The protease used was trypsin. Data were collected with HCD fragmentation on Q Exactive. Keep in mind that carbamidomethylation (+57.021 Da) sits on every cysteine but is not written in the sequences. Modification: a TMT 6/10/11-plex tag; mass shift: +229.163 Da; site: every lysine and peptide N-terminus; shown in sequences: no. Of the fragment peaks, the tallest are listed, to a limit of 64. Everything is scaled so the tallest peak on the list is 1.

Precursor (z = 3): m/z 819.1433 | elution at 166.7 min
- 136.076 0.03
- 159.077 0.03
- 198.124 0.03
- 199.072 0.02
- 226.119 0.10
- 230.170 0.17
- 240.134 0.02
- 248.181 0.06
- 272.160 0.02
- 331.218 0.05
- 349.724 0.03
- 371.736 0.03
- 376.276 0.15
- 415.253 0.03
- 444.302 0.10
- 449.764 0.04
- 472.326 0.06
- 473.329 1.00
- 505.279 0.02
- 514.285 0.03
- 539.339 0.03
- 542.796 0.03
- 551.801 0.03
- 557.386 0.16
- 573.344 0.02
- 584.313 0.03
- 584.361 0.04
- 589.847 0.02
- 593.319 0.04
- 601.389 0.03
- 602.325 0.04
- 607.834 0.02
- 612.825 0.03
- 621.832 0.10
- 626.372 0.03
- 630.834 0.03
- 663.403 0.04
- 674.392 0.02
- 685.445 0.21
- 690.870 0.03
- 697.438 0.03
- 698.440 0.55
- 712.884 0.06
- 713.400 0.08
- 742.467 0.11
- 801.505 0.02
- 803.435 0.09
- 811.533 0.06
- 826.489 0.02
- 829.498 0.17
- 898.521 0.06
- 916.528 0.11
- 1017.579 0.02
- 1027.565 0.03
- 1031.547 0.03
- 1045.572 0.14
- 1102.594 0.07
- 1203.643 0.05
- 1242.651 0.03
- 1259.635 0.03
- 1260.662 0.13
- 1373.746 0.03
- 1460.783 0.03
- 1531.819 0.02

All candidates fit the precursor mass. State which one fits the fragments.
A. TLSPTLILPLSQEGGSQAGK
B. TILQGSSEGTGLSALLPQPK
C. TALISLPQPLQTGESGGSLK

Choose B, TILQGSSEGTGLSALLPQPK. b and y ion matches: 3 for A, 19 for B and 2 for C.

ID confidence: very high
Ions assigned: int(GT) (159.077) | int(PQ-CO) (198.124) | int(PQ) (226.119) | intact tag (230.170) | int(TGL) (272.160) | b1 (331.218) | y4 2+ (349.724) | y1 (376.276) | b2 (444.302) | y2 (473.329) | b3 (557.386) | y3-NH3 (584.361) | y3 (601.389) | b4 (685.445) | y4 (698.440) | b5 (742.467) | a6 (801.505) | b6 (829.498) | b7-H2O (898.521) | b7 (916.528) | a8 (1017.579) | b8-H2O (1027.565) | b8 (1045.572) | b9 (1102.594) | b10 (1203.643) | b11-H2O (1242.651) | b11 (1260.662) | b12 (1373.746) | b13 (1460.783) | b14 (1531.819)